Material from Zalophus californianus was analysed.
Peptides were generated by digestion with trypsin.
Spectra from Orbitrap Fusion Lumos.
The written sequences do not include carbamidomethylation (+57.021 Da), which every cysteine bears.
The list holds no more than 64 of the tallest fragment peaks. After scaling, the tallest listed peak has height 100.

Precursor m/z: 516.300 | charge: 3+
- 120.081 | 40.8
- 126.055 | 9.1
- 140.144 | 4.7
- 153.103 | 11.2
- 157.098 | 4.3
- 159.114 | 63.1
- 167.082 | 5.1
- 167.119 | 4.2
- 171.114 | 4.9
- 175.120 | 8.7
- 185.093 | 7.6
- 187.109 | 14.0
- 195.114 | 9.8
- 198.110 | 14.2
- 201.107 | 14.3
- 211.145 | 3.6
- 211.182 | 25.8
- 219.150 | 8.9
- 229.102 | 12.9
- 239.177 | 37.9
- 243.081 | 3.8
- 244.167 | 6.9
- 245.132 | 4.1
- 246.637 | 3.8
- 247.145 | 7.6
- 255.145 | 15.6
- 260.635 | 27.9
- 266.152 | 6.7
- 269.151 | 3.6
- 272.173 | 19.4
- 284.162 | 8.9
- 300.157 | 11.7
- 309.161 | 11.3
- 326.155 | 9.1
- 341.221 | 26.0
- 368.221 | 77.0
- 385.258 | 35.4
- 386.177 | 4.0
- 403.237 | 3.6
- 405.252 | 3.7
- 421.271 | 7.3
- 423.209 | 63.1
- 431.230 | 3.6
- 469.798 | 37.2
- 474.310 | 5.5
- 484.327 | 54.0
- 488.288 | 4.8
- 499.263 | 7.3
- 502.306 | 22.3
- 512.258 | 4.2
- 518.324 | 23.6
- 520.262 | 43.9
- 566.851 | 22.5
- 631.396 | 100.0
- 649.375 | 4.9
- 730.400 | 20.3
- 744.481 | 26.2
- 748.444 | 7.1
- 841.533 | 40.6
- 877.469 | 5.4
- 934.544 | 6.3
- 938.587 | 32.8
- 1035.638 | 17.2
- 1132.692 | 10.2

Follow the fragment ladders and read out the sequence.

The precursor m/z of 516.300 at charge 3+ translates to a neutral mass of 1545.878 Da.

Start at 19.018 (water plus a proton) and follow the y series from the C-terminus:
y1 175.120: +156.102 = R
y2 272.173: +97.053 = P
y3 385.258: +113.085 = L/I
y4 484.327: +99.069 = V
y5 631.396: +147.069 = F
y6 744.481: +113.085 = L/I
y7 841.533: +97.052 = P
y8 938.587: +97.054 = P
y9 1035.638: +97.051 = P
y10 1132.692: +97.054 = P
From the final y ion to the full peptide (MH+): 414.19 = an open gap

b-ion ladder, read starting at the N-terminus, from a single proton (1.007):
b2 187.109: +186.102 = a mass that would fit S + V
b3 284.162: +97.053 = P
b5 512.258: +228.096 = a mass that would fit D + L/I, or E + V, or M + P, or N + N

The complement of y 1132.692 lies 131.04 from b 284.162: M

That gives [gap 186.102]PMPPPPLFVLPR; these steps do not settle the rest. Any L could be I.

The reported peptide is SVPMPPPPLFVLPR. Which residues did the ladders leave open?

186.102 = SV (calculated 186.100)
Total: 1545.874 Da calculated, 1545.878 Da from the precursor.

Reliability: 99%
Matched peaks:
631.396,y(5)
423.209,internal PMPP
159.114,a(2)
484.327,y(4)
520.262,internal PMPPP
120.081,imm. F
841.533,y(7)
469.798,y(8)++
385.258,y(3)
938.587,y(8)
744.481,y(6)
518.324,y(9)++
566.851,y(10)++
502.306,internal PPPPL
272.173,y(2)
1035.638,y(9)
255.145,y(2)-NH3
201.107,internal PM-CO
187.109,b(2)
229.102,internal PM
1132.692,y(10)
195.114,internal PP
326.155,internal PMP
219.150,internal FV-CO
284.162,b(3)
175.120,y(1)
247.145,internal FV
421.271,y(7)++
266.152,b(3)-H2O
649.375,internal PPPPLF
512.258,b(5)
167.119,internal PP-CO
405.252,internal PPPL
211.145,internal PL